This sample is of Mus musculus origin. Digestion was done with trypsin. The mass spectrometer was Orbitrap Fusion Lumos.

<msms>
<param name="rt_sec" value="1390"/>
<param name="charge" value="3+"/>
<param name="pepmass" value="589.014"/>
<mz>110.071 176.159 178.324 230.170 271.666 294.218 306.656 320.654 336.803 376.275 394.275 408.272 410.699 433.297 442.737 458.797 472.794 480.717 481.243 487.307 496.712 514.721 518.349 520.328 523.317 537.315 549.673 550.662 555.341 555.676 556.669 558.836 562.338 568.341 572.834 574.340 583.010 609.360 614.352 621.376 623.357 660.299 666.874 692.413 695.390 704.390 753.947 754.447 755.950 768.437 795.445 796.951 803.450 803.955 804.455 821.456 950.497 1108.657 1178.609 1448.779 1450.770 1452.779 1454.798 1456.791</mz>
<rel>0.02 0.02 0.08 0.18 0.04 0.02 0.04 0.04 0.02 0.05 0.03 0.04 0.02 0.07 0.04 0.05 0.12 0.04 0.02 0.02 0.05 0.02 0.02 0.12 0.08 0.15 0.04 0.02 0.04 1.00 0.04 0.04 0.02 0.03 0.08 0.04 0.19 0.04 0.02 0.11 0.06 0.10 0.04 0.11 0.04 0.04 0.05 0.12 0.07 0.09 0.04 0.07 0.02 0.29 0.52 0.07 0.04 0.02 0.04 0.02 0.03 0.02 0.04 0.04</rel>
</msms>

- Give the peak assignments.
  m/z 376.275: y1 +K[TMT6plex]
m/z 433.297: y2 +G
m/z 520.328: y3 +S
m/z 621.376: y4 +T
m/z 692.413: y5 +A
m/z 821.456: y6 +E
m/z 950.497: y7 +E
m/z 1178.609: y8 +K[Succinyl]
m/z 294.218: b1 2+ +[TMT6plex]-K[TMT6plex]
m/z 408.272: b2 2+ +K[Succinyl]
m/z 472.794: b3 2+ +E
m/z 537.315: b4 2+ +E
m/z 572.834: b5 2+ +A
m/z 623.357: b6 2+ +T
m/z 666.874: b7 2+ +S
m/z 695.390: b8 2+ +G
m/z 803.450: y6-H2O
m/z 614.352: b6-H2O 2+
m/z 583.010: prec-H2O 3+
m/z 230.170: whole tag

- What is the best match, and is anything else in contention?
  [TMT6plex]-K[TMT6plex]K[Succinyl]EEATSGK[TMT6plex] 90%

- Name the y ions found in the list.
  y1, y2, y3, y4, y5, y6, y7 and y8.

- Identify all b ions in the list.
  b1, b2, b3, b4, b5, b6, b7 and b8.